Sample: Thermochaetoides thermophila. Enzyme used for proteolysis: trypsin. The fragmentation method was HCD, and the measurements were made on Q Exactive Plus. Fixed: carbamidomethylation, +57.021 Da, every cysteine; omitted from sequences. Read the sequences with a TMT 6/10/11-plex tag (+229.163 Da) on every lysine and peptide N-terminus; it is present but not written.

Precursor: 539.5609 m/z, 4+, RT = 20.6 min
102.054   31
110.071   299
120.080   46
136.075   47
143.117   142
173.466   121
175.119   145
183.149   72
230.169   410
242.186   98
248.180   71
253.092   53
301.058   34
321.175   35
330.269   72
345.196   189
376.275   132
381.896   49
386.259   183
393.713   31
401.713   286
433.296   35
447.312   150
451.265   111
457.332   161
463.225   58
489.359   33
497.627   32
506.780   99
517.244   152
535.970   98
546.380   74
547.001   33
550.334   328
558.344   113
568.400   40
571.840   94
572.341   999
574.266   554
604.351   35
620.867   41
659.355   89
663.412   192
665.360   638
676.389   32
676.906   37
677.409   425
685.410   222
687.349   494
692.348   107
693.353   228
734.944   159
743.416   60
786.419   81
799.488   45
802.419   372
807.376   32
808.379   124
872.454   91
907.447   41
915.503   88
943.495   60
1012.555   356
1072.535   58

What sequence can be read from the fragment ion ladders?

The precursor has m/z 539.5609 and charge 4+, which gives a neutral mass of 2154.214 Da.

Series: y; read from: C-terminus; start: water plus a proton (19.018):
y1 175.119: +156.101 = R
y3 451.265: +276.146 = a gap that could be L/I + Y
y4 550.334: +99.069 = V
y5 665.360: +115.026 = D
y6 802.419: +137.059 = H
y7 915.503: +113.084 = L/I
y8 1012.555: +97.052 = P
Last y -> MH+ (whole peptide): 1142.67 = an open gap

Reading the b ions from the N-terminus, with a proton (1.007) as the start:
b1 345.196: +344.189 = perhaps D, after taking off the terminal +229.16
b3 517.244: +172.048 = a gap that could be D + G
b4 574.266: +57.022 = G
b5 687.349: +113.083 = L/I
b6 786.419: +99.070 = V

The complement of y 1012.555 lies 357.26 from b 786.419: K(+229.16)

Sequence with mass gaps: [344.189 Da][172.048 Da]GLVKPLHDV[276.146 Da]R. L is written for L/I.

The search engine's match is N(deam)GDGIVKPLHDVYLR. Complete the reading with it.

344.189 Da is (tmt)-N(deam), whose residues add up to 344.190.
172.048 Da is GD, whose residues add up to 172.048.
276.146 Da is YL, whose residues add up to 276.147.
The peptide's calculated mass is 2154.220 Da.

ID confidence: 99%
Peak assignments: 572.341 [b7^2+] | 665.360 [y5] | 574.266 [b4] | 687.349 [b5] | 677.409 [b9^2+] | 230.169 [whole tag] | 802.419 [y6] | 1012.555 [y8] | 550.334 [y4] | 110.071 [immonium H] | 401.713 [y6^2+] | 685.410 [y9^2+] | 345.196 [b1] | 457.332 [internal VK] | 734.944 [y10^2+] | 517.244 [b3] | 175.119 [y1] | 451.265 [y3] | 506.780 [y8^2+] | 535.970 [b11^3+] | 659.355 [a5] | 915.503 [y7] | 786.419 [b6] | 463.225 [internal PLHD] | 253.092 [internal HD] | 136.075 [immonium Y] | 620.867 [b8^2+] | 568.400 [internal KPL] | 604.351 [y14^3+] | 547.001 [y12^3+] | 497.627 [b10^3+]